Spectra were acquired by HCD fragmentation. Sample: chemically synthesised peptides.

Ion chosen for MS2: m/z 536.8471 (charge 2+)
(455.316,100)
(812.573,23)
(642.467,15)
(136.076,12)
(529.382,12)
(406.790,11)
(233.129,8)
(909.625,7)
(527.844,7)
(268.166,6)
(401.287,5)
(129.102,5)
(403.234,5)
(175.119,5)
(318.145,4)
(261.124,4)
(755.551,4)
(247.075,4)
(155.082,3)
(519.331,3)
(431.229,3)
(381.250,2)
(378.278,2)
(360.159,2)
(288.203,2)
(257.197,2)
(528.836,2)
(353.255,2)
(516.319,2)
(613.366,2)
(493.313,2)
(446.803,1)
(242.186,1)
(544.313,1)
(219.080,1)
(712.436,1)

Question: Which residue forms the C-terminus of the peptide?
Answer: Arginine, i.e. R.

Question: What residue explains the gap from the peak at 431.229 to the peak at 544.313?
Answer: The observed gap, 113.084, agrees with the residue mass of leucine or isoleucine (L/I), 113.084.

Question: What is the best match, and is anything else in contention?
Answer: YPGLLKIIR
Est. probability: 99%

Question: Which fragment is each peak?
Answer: Y immonium 136.08; internal PG 155.08; y1 175.12; a2 233.13; internal LK 242.19; b2 261.12; internal PGL 268.17; y2 288.20; b3 318.15; y6++ 378.28; internal PGLL 381.25; y3 401.29; a4 403.23; y7++ 406.79; b4 431.23; y8-NH3++ 446.80; y8++ 455.32; a5 516.32; prec-H2O++ 527.84; y4 529.38; b5 544.31; y5 642.47; y6 755.55; y7 812.57; y8 909.63

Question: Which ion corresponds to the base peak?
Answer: At m/z 455.316 the ion is y8++, which denotes the last 8 residues (PGLLKIIR), charge 2+.

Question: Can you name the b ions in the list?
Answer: b2, b3, b4 and b5.